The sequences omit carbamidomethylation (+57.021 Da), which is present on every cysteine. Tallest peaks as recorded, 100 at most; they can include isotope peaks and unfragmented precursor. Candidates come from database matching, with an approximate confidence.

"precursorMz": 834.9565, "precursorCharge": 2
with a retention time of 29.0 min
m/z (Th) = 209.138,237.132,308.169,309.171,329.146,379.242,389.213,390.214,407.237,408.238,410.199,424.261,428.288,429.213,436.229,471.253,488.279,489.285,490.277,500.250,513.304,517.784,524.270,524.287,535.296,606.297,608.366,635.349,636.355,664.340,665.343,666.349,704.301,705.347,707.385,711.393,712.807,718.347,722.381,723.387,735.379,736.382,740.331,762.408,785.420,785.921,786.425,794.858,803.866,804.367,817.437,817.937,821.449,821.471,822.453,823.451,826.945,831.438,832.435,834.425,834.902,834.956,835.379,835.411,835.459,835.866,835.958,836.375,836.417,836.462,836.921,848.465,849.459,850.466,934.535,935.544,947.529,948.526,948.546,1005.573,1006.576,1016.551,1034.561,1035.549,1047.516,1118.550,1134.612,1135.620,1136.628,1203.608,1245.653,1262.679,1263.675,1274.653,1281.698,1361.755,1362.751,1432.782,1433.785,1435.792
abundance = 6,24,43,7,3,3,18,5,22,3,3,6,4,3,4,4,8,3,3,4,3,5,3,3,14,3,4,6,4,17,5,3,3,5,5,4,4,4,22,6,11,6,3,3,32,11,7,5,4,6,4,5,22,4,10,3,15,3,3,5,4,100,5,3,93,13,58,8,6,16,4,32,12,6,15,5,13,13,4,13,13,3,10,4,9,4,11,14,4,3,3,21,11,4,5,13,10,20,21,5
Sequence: VHAVQEAIVSFVNQK
Chance of being right: 99%
Competing matches: -
Modifications: none; Monoisotopic mass: 1667.8995 Da; Mass error: -0.6 ppm; Share of listed intensity explained: 81%; Bond coverage: 12 of 14; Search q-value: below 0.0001; Protein: Gamma-parvin (Parvg, Q9ERD8); Residues: 209-223; Protein's organism: Mus musculus
Labelled peaks: a(2) 209.14, b(2) 237.13, b(3) 308.17, b(3) isotope 309.17, internal QEA 329.15, a(4) 379.24, y(3) 389.21, y(3) isotope 390.21, b(4) 407.24, b(4) isotope 408.24, internal HAVQ 436.23, y(4)-NH3 471.25, y(4) 488.28, y(4) isotope 489.29, b(10)++ 517.78, b(5) 535.30, y(5) 635.35, y(5) isotope 636.36, b(6) 664.34, b(6) isotope 665.34, b(6) 2nd isotope 666.35, y(6)-NH3 705.35, a(7) 707.39, b(7)-NH3 718.35, y(6) 722.38, y(6) isotope 723.39, b(7) 735.38, b(7) isotope 736.38, y(14)++ 785.42, y(14)++ isotope 785.92, y(14)++ 2nd isotope 786.43, y(7) 821.45, y(7) isotope 822.45, y(7) 2nd isotope 823.45, b(8)-NH3 831.44, b(8)-NH3 isotope 832.44, precursor++ 834.96, precursor++ isotope 835.46, precursor++ 2nd isotope 835.96, precursor++ 3rd isotope 836.46, b(8) 848.47, y(8) 934.54, y(8) isotope 935.54, b(9) 947.53, b(9) isotope 948.53, y(9) 1005.57, y(9) isotope 1006.58, b(10)-H2O 1016.55, b(10) 1034.56, y(10) 1134.61, y(10) isotope 1135.62, y(10) 2nd isotope 1136.63, y(11)-NH3 1245.65, y(11) 1262.68, y(11) isotope 1263.68, y(12) 1361.76, y(12) isotope 1362.75, y(13) 1432.78, y(13) isotope 1433.79

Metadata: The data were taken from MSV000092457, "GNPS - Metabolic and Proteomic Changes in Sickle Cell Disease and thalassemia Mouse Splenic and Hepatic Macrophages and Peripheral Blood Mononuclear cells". Sample: Mus musculus. Experimental condition: material: spleen macrophages; health: beta-thalassemia; genotype: Hbbth3/+ (heterozygous beta1/beta2 globin deletion). The protease used was trypsin. Instrument used: timsTOF Pro 2.